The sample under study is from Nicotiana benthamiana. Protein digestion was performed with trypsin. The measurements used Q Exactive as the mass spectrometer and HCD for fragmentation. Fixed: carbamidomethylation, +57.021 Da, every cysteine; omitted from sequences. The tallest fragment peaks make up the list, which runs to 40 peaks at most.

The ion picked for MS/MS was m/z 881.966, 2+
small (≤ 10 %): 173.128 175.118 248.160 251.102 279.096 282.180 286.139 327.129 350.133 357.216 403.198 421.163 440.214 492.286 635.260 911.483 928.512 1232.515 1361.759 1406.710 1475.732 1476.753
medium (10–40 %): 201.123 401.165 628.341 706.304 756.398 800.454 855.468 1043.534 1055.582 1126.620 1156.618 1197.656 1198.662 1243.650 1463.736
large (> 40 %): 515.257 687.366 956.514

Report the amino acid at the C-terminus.
Lysine, i.e. K.

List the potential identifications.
{"LSVGYSLDQIPNDITK": "99%"}

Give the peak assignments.
y6 = 687.366; y11 = 1243.650; y9 = 1043.534; y13 = 1463.736; y7 = 800.454; b2 = 201.123; y10 = 1156.618; y2 = 248.160; y8 = 928.512; internal PND = 327.129; b3-H2O = 282.180; y12 = 1406.710; y8-NH3 = 911.483; internal IPND = 440.214; internal YS = 251.102; b4 = 357.216; a2 = 173.128
Likely interfering peptide: DGIDYAAVTVQLPGGER (2+, m/z 880.94): y1 = 175.118; b3 = 286.139; b4 = 401.165; y5 = 515.257; y6 = 628.341; b7 = 706.304; y7 = 756.398; y8 = 855.468; y9 = 956.514; y10 = 1055.582; y11 = 1126.620; y12 = 1197.656